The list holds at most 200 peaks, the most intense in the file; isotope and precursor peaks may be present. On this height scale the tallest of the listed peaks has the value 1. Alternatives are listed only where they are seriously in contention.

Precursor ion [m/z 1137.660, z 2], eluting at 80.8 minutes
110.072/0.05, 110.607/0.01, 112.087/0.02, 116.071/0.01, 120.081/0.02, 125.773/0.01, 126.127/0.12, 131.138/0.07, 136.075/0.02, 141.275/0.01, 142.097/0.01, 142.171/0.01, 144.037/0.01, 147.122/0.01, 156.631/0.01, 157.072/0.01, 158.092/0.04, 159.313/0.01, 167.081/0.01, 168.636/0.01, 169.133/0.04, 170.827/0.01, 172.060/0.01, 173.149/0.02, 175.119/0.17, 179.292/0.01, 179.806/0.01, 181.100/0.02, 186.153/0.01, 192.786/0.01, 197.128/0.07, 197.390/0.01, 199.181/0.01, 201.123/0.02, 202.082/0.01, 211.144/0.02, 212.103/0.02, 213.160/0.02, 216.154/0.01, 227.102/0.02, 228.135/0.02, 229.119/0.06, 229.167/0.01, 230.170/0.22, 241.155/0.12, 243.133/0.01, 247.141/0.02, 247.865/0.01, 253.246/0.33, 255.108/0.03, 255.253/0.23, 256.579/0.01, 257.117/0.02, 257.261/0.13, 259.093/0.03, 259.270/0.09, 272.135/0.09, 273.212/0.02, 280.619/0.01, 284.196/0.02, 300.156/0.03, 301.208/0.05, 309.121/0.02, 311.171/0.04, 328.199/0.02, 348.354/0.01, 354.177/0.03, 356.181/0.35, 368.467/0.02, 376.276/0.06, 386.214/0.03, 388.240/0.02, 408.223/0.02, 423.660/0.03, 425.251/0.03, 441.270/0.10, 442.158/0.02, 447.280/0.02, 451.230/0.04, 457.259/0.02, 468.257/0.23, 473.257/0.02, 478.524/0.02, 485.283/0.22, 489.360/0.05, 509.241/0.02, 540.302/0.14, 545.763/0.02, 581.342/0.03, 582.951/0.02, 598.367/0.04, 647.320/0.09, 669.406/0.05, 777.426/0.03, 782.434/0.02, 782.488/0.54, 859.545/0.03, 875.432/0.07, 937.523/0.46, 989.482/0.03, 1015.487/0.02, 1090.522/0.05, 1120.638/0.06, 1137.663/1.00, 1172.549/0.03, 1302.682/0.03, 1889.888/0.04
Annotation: 376.276 y1 +K(+229.16); 489.360 y2 +L; 859.545 y5 +EQI; 301.208 b1 +(+229.16)-A; 388.240 b2 +S; 647.320 b5 +SGD; 875.432 b7 +LD; 989.482 b8 +N; 1090.522 b9 +T; 1302.682 b11 +VL; 457.259 b3-H2O; 273.212 a1; 447.280 a3; 230.170 intact tag; 126.127 tag reporter; 131.138 tag reporter
Candidate: (+229.16)-ASSGDLDNTVLIEQILK(+229.16)
Match confidence: 90%
Could also be: n/a
Mods: a TMT 6/10/11-plex tag on the N-terminus and a TMT 6/10/11-plex tag on K17 | Elemental formula: C94[13C]8H174N22[15N]2O33 | Monoisotopic mass: 2273.2884 Da | Protein: oligopeptidase A (KIW84_023900, A0A9D5BCB2) | Location: 343-359 | Organism: Pisum sativum | Measured neutral mass: 2273.305 Da

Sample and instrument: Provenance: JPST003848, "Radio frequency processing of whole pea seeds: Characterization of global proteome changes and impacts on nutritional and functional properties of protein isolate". Sample organism: Lathyrus oleraceus subsp. oleraceus. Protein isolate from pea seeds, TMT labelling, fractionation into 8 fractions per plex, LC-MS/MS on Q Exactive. Sample details: material: seed protein isolate. The digest was prepared with trypsin. Data acquired on Q Exactive.